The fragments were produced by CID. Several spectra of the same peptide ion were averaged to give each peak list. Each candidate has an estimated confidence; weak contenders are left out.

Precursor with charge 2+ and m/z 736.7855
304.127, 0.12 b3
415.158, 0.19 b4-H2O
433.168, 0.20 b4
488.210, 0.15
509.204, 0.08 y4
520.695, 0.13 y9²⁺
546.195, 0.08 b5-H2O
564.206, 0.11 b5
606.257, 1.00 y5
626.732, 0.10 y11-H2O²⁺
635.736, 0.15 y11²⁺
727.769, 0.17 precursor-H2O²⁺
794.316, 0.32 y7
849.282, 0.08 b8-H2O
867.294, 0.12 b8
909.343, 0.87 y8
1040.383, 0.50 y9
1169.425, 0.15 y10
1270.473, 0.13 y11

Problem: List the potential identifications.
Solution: AMTEMN[Deamidated]GMPC[Carbamidomethyl]SSR [0.99]

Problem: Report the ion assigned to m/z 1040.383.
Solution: At m/z 1040.383 the ion is y9, which denotes the last 9 residues (MNGMPCSSR), charge 1+.

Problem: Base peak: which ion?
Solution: The signal at m/z 606.257 corresponds to y5, namely the last 5 residues (PCSSR), charge 1+.